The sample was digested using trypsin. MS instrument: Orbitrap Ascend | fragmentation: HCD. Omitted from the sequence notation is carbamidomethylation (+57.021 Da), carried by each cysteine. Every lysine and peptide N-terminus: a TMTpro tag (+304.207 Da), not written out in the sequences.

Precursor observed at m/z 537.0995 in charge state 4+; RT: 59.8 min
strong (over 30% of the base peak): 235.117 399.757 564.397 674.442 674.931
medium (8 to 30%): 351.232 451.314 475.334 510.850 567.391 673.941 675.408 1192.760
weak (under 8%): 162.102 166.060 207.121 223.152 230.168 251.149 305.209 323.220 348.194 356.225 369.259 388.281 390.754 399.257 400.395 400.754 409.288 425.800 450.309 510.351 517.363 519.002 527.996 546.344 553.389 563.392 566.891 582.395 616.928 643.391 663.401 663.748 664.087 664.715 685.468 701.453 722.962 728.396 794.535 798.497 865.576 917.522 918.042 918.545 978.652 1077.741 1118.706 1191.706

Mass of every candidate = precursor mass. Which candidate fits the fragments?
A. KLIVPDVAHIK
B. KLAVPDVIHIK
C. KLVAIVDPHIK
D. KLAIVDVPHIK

Answer: C (KLVAIVDPHIK).

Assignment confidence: secure
Fragment annotation: 451.314 -> y1+, 564.397 -> y2+, 701.453 -> y3+, 351.232 -> y3++, 798.497 -> y4+, 399.757 -> y4++, 369.259 -> b1++, 425.800 -> b2++, 475.334 -> b3++, 510.850 -> b4++, 567.391 -> b5++, 616.928 -> b6++, 674.442 -> b7++, 722.962 -> b8++, 527.996 -> b9+++, 207.121 -> internal-PH-CO, 223.152 -> internal-HI-CO, 235.117 -> internal-PH, 251.149 -> internal-HI, 305.209 -> whole tag